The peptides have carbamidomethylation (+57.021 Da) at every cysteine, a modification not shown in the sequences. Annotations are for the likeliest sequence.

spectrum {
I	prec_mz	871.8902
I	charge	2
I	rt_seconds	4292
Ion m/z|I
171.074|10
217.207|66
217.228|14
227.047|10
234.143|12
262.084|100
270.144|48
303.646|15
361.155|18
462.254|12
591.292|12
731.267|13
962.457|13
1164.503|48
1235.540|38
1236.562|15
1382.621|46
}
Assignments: 234.143 y2 | 262.084 b2 | 361.155 b3 | 462.254 y4 | 591.292 y5 | 962.457 y8 | 1164.503 y10 | 1235.540 y11 | 1382.621 y12
Assignment: TCVFASDEEIEDISK [99%]
PTMs: only the fixed ones | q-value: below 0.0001 | Species: Streptococcus mutans | Measured neutral mass: 1741.766 Da

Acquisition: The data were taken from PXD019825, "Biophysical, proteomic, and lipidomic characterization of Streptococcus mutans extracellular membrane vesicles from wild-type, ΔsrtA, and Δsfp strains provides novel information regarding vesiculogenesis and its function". The sample derives from Streptococcus mutans serotype C. Streptococcus mutans wild type and deletion mutants of sortase A and the 4'-phosphopantetheinyl transferase Sfp were compared. These runs are the proteomes of cytoplasmic membrane preparations from each strain. The design tests how the gene deletions change the membrane proteome. Sample details: material: cytoplasmic membrane; medium: Terleckyj defined medium; genotype: srtA deletion. Digestion was done with trypsin. The measurements were made on Q Exactive HF.